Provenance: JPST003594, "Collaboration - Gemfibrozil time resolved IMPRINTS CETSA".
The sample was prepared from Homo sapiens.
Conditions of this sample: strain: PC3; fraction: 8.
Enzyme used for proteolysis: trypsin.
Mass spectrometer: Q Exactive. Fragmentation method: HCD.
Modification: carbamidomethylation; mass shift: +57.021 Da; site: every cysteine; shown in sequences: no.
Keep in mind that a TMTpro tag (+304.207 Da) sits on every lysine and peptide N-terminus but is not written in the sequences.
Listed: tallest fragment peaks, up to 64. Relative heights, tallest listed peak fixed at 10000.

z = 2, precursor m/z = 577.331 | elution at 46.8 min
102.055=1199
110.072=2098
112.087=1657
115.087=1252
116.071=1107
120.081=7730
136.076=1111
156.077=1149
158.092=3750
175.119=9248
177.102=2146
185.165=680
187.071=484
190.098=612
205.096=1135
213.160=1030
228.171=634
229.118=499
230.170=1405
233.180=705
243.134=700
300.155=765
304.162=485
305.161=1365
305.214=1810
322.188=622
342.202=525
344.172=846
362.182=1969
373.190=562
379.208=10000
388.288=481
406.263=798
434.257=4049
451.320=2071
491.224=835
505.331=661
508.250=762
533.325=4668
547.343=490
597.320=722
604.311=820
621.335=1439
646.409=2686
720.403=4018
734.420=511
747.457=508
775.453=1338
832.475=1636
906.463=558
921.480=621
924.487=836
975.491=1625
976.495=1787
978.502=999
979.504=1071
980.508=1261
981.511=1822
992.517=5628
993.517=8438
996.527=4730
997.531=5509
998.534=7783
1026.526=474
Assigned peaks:
102.06,imm(E)
112.09,imm(R-NH3)
120.08,imm(F)
158.09,y1-NH3
175.12,y1
177.10,internal GF-CO
185.17,internal VL-CO
187.07,internal EG
205.10,internal GF
213.16,internal VL
243.13,internal LE
300.16,internal LEG
305.16,y2-NH3
305.21,cleaved tag
322.19,y2
342.20,internal VLE
362.18,y3-NH3
379.21,y3
406.26,a1
434.26,b1
491.22,y4-NH3
505.33,a2
508.25,y4
533.33,b2
604.31,y5-NH3
621.34,y5
646.41,b3
720.40,y6
747.46,a4
775.45,b4
832.48,b5
Candidate: EVLEGFR (high, 99%)
Molecular formula: C46[13C]7H85N11[15N]2O15
Monoisotopic mass: 1152.6464 Da
Backbone bonds with an ion: 6 of 6
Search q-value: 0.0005
Organism: Homo sapiens
Precursor neutral mass: 1152.647 Da
Order taken from the database: none